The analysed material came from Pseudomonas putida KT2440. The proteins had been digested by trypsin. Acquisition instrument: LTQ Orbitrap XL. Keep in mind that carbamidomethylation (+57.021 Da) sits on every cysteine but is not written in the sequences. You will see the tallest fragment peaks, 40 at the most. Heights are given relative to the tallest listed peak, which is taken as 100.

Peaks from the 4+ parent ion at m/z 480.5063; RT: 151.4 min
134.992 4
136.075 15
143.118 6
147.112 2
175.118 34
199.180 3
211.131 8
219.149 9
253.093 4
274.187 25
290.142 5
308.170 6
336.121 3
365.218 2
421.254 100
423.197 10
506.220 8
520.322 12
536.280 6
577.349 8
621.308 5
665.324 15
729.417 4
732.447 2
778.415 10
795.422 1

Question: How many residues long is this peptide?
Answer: 17 residues long.

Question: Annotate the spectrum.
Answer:
y1 +R: 175.118
y2 +V: 274.187
y3 +F: 421.254
y3++: 211.131
y4 +V: 520.322
b3 +GIH: 308.170
b4 +D: 423.197
b5 +L: 536.280
b6 +E: 665.324
b11++: 621.308
a2: 143.118
int HD: 253.093
Imm-Y: 136.075

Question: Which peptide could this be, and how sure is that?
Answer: GIHDLELKYGDTGVFVR
Confidence in the match: 99%

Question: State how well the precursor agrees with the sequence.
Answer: Compared with the calculated m/z (480.5060), the error amounts to +0.6 ppm.